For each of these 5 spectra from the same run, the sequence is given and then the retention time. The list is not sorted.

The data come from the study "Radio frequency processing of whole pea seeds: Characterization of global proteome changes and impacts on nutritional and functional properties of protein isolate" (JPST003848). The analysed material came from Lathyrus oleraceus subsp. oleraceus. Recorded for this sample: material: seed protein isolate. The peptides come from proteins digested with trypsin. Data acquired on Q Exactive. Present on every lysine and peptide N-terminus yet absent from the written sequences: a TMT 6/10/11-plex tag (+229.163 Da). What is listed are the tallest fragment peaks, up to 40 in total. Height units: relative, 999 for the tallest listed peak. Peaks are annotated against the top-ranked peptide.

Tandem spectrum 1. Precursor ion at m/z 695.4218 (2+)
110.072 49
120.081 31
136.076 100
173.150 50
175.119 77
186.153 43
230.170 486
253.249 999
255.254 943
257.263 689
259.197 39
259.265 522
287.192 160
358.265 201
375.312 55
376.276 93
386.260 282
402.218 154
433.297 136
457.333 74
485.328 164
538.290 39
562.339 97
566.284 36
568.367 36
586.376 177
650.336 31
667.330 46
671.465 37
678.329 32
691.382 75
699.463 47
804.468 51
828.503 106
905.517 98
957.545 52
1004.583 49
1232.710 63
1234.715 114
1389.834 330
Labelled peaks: 376.276 = y1 +K; 433.297 = y2 +G; 562.339 = y3 +E; 691.382 = y4 +E; 804.468 = y5 +L; 905.517 = y6 +T; 1004.583 = y7 +V; 287.192 = b1 +G; 386.260 = b2 +V; 485.328 = b3 +V; 586.376 = b4 +T; 699.463 = b5 +L; 828.503 = b6 +E; 957.545 = b7 +E; 568.367 = b4-H2O; 259.197 = a1; 358.265 = a2; 457.333 = a3; 671.465 = a5; 1389.834 = precursor; 230.170 = tag ion
Possible identities:
- GVVTLEEGK, 0.99
tR = 45.5 min

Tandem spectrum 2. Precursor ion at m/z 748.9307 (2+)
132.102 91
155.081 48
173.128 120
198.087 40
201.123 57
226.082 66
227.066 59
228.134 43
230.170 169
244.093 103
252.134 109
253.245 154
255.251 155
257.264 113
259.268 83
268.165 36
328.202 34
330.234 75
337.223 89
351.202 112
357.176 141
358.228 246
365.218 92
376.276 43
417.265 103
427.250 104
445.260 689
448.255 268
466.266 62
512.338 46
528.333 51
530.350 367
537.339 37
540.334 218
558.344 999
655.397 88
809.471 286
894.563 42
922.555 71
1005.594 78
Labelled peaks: 132.102 = y1 +L; 358.228 = b1 +Q; 445.260 = b2 +S; 558.344 = b3 +L; 655.397 = b4 +P; 809.471 = b6 +PG; 922.555 = b7 +L; 357.176 = y3-H2O; 427.250 = b2-H2O; 540.334 = b3-H2O; 1005.594 = b8-H2O; 330.234 = a1; 417.265 = a2; 530.350 = a3; 894.563 = a7; 155.081 = int(PG); 173.128 = int(SL-CO); 201.123 = int(SL); 228.134 = int(VQ); 244.093 = int(QD); 252.134 = int(PPG); 268.165 = int(PGL); 365.218 = int(LPPG); 466.266 = int(PPGLT); 230.170 = tag ion
Possible identities:
- QSLPPGLTVQDL, 0.99
tR = 72.3 min

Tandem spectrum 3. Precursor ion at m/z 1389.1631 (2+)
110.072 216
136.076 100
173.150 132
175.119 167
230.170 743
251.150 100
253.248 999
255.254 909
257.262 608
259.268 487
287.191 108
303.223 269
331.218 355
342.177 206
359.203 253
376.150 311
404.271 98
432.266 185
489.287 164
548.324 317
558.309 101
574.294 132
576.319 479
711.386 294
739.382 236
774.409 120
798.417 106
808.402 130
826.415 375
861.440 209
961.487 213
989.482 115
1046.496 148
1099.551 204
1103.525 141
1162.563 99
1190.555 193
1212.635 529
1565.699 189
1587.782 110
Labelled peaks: 175.119 = y1 +R; 359.203 = y3 +PS; 574.294 = y5 +SQ; 774.409 = y7 +SL; 861.440 = y8 +S; 1099.551 = y10 +HT; 1212.635 = y11 +I; 1587.782 = y14 +PYD; 331.218 = b1 +T; 432.266 = b2 +T; 489.287 = b3 +G; 576.319 = b4 +S; 739.382 = b5 +Y; 826.415 = b6 +S; 989.482 = b7 +Y; 1046.496 = b8 +G; 1103.525 = b9 +G; 1190.555 = b10 +S; 1565.699 = b13 +PYD; 342.177 = y3-NH3; 558.309 = b4-H2O; 808.402 = b6-H2O; 303.223 = a1; 404.271 = a2; 548.324 = a4; 711.386 = a5; 798.417 = a6; 961.487 = a7; 1162.563 = a10; 251.150 = int(IH); 376.150 = int(PYD); 110.072 = imm H; 136.076 = imm Y; 230.170 = tag ion
Possible identities:
- TTGSYSYGGSPYDIHTSSLSQPSR, 0.99
tR = 45.0 min

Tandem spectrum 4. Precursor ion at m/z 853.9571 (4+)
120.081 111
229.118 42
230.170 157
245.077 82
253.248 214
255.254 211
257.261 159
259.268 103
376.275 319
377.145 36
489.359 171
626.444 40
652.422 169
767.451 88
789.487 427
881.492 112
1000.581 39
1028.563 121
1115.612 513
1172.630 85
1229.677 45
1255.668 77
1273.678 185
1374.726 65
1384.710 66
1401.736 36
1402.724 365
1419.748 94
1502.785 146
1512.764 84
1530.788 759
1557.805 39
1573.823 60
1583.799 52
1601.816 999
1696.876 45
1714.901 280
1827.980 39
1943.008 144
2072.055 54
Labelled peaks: 376.275 = y1 +K; 489.359 = y2 +L; 652.422 = y3 +Y; 767.451 = y4 +D; 881.492 = y5 +N; 1028.563 = y6 +F; 789.487 = b3 +SKD; 1000.581 = b5 +PN; 1115.612 = b6 +D; 1172.630 = b7 +G; 1273.678 = b8 +T; 1402.724 = b9 +E; 1530.788 = b10 +Q; 1601.816 = b11 +A; 1714.901 = b12 +L; 1827.980 = b13 +L; 1943.008 = b14 +D; 2072.055 = b15 +E; 1255.668 = b8-H2O; 1384.710 = b9-H2O; 1512.764 = b10-H2O; 1583.799 = b11-H2O; 1696.876 = b12-H2O; 1374.726 = a9; 1502.785 = a10; 1573.823 = a11; 229.118 = int(LD); 245.077 = int(DE); 377.145 = int(FND); 120.081 = imm F; 230.170 = tag ion
Possible identities:
- SKDPNDGTEQALLDELSIFNDYLK, 0.99
tR = 92.1 min

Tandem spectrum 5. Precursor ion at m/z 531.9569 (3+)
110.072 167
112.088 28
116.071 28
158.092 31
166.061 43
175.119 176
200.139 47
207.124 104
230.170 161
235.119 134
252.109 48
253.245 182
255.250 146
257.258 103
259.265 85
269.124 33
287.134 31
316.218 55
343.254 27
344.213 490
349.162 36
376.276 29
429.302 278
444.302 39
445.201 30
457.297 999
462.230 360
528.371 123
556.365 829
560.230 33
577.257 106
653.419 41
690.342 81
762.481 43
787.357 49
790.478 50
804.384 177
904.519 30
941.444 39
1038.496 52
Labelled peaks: 175.119 = y1 +R; 462.230 = y4 +GTE; 577.257 = y5 +D; 690.342 = y6 +I; 804.384 = y7 +N; 941.444 = y8 +H; 1038.496 = y9 +P; 344.213 = b1 +N; 457.297 = b2 +L; 556.365 = b3 +V; 653.419 = b4 +P; 790.478 = b5 +H; 904.519 = b6 +N; 158.092 = y1-NH3; 287.134 = y2-NH3; 445.201 = y4-NH3; 560.230 = y5-NH3; 787.357 = y7-NH3; 316.218 = a1; 429.302 = a2; 528.371 = a3; 762.481 = a5; 207.124 = int(PH-CO); 235.119 = int(PH); 252.109 = int(HN); 349.162 = int(PHN); 110.072 = imm H; 112.088 = imm R-NH3; 230.170 = tag ion
Possible identities:
- NLVPHNIDGTER, 0.99
tR = 35.2 min